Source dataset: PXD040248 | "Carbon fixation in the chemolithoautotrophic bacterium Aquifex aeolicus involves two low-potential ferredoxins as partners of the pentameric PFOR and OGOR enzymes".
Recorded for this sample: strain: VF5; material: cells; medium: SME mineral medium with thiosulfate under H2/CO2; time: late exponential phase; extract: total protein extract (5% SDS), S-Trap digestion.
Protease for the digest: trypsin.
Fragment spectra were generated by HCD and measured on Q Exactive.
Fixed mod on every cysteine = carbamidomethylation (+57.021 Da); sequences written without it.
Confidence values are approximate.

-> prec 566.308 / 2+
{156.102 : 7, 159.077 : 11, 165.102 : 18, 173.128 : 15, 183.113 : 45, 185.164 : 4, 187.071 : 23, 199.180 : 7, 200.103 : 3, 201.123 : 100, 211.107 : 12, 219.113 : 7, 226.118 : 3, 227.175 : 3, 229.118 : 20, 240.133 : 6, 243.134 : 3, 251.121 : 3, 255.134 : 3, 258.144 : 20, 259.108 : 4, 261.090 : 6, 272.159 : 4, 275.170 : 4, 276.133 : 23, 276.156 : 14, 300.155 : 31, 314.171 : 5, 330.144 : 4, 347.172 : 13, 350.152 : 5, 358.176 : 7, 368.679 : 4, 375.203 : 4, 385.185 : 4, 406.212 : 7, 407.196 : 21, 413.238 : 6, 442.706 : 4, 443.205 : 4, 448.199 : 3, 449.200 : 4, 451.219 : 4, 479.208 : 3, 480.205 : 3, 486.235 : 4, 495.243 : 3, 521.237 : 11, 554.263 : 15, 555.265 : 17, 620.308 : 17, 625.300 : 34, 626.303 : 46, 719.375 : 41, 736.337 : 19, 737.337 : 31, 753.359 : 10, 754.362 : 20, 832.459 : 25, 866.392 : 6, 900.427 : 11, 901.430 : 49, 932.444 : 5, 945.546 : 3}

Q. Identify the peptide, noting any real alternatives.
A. DALIVVDMQK
ID confidence: high, 99%

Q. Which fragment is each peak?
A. 159.077 -> a2; 187.071 -> b2; 258.144 -> y2-NH3; 272.159 -> a3; 275.170 -> y2; 300.155 -> b3; 314.171 -> int VVD; 406.212 -> y3; 413.238 -> b4; 521.237 -> y4; 620.308 -> y5; 719.375 -> y6; 832.459 -> y7; 945.546 -> y8
Further peaks fit a co-eluting peptide: EVFQAFMEK/2 at m/z 564.77, with 229.118 -> b2; 276.156 -> y2; 407.196 -> y3; 554.263 -> y4; 625.300 -> y5; 753.359 -> y6; 900.427 -> y7